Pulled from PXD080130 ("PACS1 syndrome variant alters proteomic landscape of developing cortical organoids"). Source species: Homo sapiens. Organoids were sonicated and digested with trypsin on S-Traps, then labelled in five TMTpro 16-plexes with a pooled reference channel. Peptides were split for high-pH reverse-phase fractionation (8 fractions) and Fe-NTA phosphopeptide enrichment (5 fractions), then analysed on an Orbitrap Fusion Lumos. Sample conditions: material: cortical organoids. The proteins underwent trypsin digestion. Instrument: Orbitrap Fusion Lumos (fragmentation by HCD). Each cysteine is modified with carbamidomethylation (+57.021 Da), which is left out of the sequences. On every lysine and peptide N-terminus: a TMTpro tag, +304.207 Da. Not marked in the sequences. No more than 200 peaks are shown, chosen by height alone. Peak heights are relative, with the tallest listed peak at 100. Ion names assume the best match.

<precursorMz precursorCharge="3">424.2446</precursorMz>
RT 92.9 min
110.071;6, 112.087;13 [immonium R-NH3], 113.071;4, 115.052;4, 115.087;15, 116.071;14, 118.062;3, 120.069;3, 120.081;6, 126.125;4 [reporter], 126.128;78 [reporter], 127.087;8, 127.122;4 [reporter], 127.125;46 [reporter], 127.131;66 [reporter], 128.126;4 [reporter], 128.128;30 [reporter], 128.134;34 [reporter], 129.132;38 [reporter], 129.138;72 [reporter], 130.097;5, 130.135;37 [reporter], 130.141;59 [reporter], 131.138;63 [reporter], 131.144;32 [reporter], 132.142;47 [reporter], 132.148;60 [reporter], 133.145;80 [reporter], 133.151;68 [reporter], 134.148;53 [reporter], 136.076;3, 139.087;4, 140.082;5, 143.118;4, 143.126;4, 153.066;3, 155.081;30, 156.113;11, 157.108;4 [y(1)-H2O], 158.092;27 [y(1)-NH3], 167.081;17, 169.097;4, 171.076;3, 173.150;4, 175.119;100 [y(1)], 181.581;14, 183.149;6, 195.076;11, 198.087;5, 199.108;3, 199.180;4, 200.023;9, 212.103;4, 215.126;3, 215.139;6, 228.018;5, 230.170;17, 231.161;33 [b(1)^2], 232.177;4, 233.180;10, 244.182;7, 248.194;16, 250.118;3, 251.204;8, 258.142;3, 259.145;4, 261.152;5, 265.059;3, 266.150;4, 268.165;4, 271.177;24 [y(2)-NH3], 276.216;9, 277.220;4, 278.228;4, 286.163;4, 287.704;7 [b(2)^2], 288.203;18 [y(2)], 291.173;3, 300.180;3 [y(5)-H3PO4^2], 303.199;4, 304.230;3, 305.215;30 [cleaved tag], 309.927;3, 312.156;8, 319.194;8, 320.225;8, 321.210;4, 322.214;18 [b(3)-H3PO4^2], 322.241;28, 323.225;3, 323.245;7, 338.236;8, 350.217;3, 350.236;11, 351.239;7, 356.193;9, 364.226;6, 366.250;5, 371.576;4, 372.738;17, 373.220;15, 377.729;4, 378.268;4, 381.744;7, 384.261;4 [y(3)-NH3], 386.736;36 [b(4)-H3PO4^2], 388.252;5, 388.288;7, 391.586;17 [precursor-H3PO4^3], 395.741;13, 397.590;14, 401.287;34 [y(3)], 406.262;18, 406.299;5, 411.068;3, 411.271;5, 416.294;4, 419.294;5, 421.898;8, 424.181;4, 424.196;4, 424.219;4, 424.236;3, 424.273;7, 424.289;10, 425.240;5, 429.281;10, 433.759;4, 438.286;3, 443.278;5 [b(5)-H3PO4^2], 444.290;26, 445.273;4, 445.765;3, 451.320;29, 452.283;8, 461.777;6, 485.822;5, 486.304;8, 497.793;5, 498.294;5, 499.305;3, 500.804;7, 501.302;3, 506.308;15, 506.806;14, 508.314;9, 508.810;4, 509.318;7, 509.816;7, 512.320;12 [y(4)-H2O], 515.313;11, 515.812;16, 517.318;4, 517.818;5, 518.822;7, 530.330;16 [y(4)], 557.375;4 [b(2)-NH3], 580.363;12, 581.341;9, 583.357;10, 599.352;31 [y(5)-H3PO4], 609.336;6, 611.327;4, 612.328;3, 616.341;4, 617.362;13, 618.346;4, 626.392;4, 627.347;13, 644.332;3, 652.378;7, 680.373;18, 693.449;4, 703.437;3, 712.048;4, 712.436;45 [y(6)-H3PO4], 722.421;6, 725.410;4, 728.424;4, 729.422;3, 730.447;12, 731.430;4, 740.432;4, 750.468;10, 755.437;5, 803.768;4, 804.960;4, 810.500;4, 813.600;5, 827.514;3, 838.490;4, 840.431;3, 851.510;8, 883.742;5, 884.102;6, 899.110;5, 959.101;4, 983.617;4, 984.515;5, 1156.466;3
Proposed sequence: RLS[+79.9663]ELLR
Est. probability: 99%
Lower-ranked matches: none
Mods: phosphorylation on S3
Molecular formula: C46[13C]7H97N14[15N]2O17P
Monoisotopic mass: 1269.7131 Da
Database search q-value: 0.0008